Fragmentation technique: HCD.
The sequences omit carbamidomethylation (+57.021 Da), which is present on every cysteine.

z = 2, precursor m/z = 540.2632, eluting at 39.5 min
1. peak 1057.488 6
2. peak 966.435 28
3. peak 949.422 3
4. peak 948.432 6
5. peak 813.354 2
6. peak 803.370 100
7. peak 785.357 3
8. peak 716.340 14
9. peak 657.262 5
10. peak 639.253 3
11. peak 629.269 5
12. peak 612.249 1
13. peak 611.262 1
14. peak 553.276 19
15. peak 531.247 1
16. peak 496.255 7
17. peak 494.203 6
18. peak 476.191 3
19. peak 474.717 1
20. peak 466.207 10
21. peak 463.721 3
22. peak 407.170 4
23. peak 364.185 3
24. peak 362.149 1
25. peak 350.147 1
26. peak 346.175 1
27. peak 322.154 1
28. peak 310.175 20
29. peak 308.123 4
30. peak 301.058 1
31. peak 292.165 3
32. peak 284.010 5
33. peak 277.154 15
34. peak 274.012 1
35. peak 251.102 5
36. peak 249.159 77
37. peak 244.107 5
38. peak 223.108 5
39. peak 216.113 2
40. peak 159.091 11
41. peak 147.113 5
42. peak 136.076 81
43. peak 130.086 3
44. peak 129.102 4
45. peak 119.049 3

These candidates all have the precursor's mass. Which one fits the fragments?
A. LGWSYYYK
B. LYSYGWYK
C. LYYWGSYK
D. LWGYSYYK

Option B, LYSYGWYK.

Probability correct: 0.99
Annotation:
- y1-H2O+, 129.102
- y1-NH3+, 130.086
- imm. Y, 136.076
- y1+, 147.113
- imm. W, 159.091
- internal GW-CO, 216.113
- internal YS-CO, 223.108
- internal GW, 244.107
- a2+, 249.159
- internal YS, 251.102
- b2+, 277.154
- y2-H2O+, 292.165
- internal SYG, 308.123
- y2+, 310.175
- internal WY-CO, 322.154
- b3-H2O+, 346.175
- internal WY, 350.147
- b3+, 364.185
- internal YGW, 407.170
- y7-H2O++, 474.717
- internal SYGW, 494.203
- y3+, 496.255
- y4+, 553.276
- y5+, 716.340
- y6-H2O+, 785.357
- y6+, 803.370
- y7-H2O+, 948.432
- y7+, 966.435